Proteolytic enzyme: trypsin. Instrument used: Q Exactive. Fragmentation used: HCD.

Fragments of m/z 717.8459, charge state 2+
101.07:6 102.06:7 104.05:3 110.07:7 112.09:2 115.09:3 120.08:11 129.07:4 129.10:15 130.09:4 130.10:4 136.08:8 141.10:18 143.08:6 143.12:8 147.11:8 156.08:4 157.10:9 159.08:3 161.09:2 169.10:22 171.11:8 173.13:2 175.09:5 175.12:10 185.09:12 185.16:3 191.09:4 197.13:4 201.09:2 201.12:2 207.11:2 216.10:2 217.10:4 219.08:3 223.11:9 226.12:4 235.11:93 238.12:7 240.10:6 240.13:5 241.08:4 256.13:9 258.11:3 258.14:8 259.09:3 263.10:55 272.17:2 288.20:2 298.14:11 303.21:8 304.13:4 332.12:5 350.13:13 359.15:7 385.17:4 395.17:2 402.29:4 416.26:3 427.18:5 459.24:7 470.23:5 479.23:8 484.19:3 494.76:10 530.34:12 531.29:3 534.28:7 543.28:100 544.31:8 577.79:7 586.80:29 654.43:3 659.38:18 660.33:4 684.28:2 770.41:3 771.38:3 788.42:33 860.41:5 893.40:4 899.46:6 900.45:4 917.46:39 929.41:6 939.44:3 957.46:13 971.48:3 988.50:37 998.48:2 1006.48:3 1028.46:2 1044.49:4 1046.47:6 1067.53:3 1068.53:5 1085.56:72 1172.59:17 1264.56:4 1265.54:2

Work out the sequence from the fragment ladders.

Precursor m/z 717.8459, charge 2+, neutral mass 1433.677 Da.

y-ion ladder, read starting at the C-terminus, from H2O plus a proton (19.018):
y1 147.11: +128.09 = K
y2 303.21: +156.10 = R
y3 402.29: +99.08 = V
y4 530.34: +128.05 = Q
y5 659.38: +129.04 = E
y6 788.42: +129.04 = E
y7 917.46: +129.04 = E
y8 988.50: +71.04 = A
y9 1085.56: +97.06 = P
y10 1172.59: +87.03 = S
MH+ exceeds the last y ion by 262.09, corresponding to a gap (could be D + F, or M + M, in either order)

b series, N-terminal end first, starting from the mass of a proton (1.007):
b2 263.10: +262.09 = a gap (could be D + F, or M + M, in either order)
b3 350.13: +87.03 = S

These singly charged ions give only part of the sequence: <262.09>SPAEEEQVRK.

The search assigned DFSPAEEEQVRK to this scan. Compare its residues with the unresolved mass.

262.09 Da is DF, whose residues add up to 262.095.
Peptide mass: 1433.679 Da (calculated).

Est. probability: 99%
Annotated peaks: 101.07: immonium Q | 102.06: immonium E | 112.09: immonium R-NH3 | 120.08: immonium F | 129.10: y1-H2O | 130.09: y1-NH3 | 141.10: internal PA-CO | 147.11: y1 | 157.10: internal SP-CO | 169.10: internal PA | 185.09: internal SP | 201.09: internal AE | 235.11: a2 | 238.12: internal SPA-H2O | 240.10: internal EQ-H2O | 241.08: internal EE-H2O | 256.13: internal SPA | 258.11: internal EQ | 259.09: internal EE | 263.10: b2 | 298.14: internal PAE | 303.21: y2 | 332.12: b3-H2O | 350.13: b3 | 385.17: internal SPAE | 402.29: y3 | 427.18: internal PAEE | 459.24: y7++ | 494.76: y8++ | 530.34: y4 | 534.28: y9-H2O++ | 543.28: y9++ | 577.79: y10-H2O++ | 586.80: y10++ | 659.38: y5 | 660.33: y11++ | 684.28: internal PAEEEQ | 770.41: y6-H2O | 788.42: y6 | 899.46: y7-H2O | 917.46: y7 | 971.48: y8-NH3 | 988.50: y8 | 1068.53: y9-NH3 | 1085.56: y9 | 1172.59: y10